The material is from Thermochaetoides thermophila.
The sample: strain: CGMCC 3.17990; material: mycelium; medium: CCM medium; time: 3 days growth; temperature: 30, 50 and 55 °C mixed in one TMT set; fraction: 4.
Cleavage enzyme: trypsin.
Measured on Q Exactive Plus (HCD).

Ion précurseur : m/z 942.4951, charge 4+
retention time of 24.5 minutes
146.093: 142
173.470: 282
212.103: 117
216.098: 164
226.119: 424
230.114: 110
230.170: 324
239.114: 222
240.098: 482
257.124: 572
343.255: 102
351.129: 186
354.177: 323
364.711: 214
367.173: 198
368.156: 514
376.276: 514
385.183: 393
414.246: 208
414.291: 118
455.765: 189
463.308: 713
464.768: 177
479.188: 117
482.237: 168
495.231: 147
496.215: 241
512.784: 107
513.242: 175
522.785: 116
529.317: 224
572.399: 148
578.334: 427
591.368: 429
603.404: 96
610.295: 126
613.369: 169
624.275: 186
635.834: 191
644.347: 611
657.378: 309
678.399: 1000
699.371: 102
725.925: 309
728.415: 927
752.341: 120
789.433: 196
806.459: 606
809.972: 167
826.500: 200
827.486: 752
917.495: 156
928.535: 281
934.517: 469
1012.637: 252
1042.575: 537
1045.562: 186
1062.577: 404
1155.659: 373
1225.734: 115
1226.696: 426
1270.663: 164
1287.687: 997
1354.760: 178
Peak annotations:
376.28	y(1)
463.31	y(2)
591.37	y(3)
678.40	y(4)
806.46	y(5)
934.52	y(6)
1062.58	y(7)
1287.69	y(9)
644.35	y(9) 2+
343.26	b(1)
414.29	b(2)
529.32	b(3)
657.38	b(4)
728.42	b(5)
827.49	b(6)
928.54	b(7)
1042.58	b(8)
1155.66	b(9)
1226.70	b(10)
1354.76	b(11)
789.43	y(5)-NH3
917.50	y(6)-NH3
522.79	y(7)-H2O 2+
1270.66	y(9)-NH3
635.83	y(9)-NH3 2+
699.37	y(10)-H2O 2+
212.10	internal QT-H2O
216.10	internal TN
226.12	internal QP
230.11	internal QT
257.12	internal QQ
354.18	internal QQP
385.18	internal QQQ
482.24	internal QQQP
513.24	internal QQQQ
610.30	internal PQQQQ
230.17	intact tag
Ranking:
1) [TMT6plex]-LAN[Deamidated]QAVTNLAQTQQQQQQQQPQQQQSQSK[TMT6plex] (very high, 98%)
PTMs: a TMT 6/10/11-plex tag on the N-terminus, deamidation on N3 and a TMT 6/10/11-plex tag on K29
Elemental formula: C150[13C]8H262N48[15N]2O56
Mass error: +3.0 ppm
Explained intensity: 70%
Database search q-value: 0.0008
Source protein: Uncharacterized protein (CTHT_0035080, G0S6P1)
Residues: 7-35
Measured neutral mass: 3765.951 Da
Stretches of unproven order: T12-Q20, P21-Q22